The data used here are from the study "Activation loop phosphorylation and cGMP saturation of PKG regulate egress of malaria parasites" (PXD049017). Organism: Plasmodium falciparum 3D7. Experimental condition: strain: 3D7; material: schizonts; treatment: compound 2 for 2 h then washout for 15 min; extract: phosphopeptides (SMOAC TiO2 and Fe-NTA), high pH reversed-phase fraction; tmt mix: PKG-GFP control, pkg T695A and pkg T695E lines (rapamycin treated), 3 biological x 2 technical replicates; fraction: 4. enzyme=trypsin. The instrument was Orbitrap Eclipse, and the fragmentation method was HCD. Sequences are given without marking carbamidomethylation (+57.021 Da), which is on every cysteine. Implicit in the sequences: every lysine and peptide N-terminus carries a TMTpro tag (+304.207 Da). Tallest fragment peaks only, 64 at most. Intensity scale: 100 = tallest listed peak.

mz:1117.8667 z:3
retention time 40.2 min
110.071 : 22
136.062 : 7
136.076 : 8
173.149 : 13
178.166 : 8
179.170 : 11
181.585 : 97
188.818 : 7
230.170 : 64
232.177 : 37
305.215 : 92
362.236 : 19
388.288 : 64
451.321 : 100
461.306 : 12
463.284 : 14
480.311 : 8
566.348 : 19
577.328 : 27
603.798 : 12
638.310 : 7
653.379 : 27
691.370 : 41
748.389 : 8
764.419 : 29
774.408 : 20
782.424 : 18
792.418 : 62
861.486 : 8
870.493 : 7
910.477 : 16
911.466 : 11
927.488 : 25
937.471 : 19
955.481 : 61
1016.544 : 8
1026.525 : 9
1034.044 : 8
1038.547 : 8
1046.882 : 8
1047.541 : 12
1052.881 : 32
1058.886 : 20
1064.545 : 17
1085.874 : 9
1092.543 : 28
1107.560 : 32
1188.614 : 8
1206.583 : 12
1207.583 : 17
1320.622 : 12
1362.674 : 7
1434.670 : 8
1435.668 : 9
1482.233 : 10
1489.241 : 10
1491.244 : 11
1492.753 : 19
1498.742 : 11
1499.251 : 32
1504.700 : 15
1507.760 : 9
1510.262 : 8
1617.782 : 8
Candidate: GTNNTYHNNNS[Phospho]IKS[Phospho]QQESDK - near certain, 99%
Mods: phosphorylation on S11 and phosphorylation on S14 | Elemental formula: C115[13C]21H220N34[15N]6O53P2 | Calculated monoisotopic mass: 3350.5751 Da | Mass error: +0.9 ppm | Share of listed intensity explained: 55% | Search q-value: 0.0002 | Protein: Bromodomain protein 2, putative (PF3D7_1212900, Q8I5S4) | Position in protein: 376-395 | Order not fixed by the main ion series: S11-S14
Peaks accounted for: 451.321 -> y1, 305.215 -> tag ion, 792.418 -> b5, 955.481 -> b6, 691.370 -> b4, 1107.560 -> y7-H3PO4, 764.419 -> y4-H2O, 1092.543 -> b7, 577.328 -> b3, 653.379 -> y3, 927.488 -> a6, 110.071 -> Imm-H, 774.408 -> b5-H2O, 937.471 -> b6-H2O, 362.236 -> b1, 566.348 -> y2, 782.424 -> y4, 1207.583 -> b8 iso1, 1064.545 -> a7, 910.477 -> y5, 463.284 -> b2, 1206.583 -> b8, 1320.622 -> b9, 603.798 -> b8 2+, 1435.668 -> b10 iso1, 136.076 -> Imm-Y, 1434.670 -> b10, 1038.547 -> y6